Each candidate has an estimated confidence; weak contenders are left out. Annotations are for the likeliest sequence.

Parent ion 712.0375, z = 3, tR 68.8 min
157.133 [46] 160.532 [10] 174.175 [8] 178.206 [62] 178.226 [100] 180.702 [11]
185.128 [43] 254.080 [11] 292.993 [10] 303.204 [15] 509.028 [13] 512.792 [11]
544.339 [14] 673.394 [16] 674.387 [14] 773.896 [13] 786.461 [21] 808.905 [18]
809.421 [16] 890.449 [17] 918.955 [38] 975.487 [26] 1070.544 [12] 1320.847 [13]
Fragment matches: 303.204 = y(3) +GVK, 544.339 = y(5) +LQ, 673.394 = y(6) +E, 786.461 = y(7) +L, 808.905 = y(13)²⁺, 890.449 = y(14)²⁺ +Y, 918.955 = y(15)²⁺ +G, 975.487 = y(16)²⁺ +L, 185.128 = b(2) +AL, 157.133 = a(2)
Proposed peptide: ALLGYADNQC[+57.0215]K[+114.0429]LELQGVK
Conf.: fairly confident
Lower-ranked matches: nothing close
Mass error: +0.9 ppm; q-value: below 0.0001; Species: Homo sapiens; Order not fixed by the main ion series: A1-L2, A6-K11, L14-Q15, G16-K18

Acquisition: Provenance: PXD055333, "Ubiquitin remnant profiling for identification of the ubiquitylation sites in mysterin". The sample under study is from Homo sapiens. Sample conditions: strain: HEK293T; material: cells; extract: K-ε-GG ubiquitin remnant peptide enrichment. Proteins were cut into peptides with trypsin. Acquired on Orbitrap Fusion Lumos with HCD.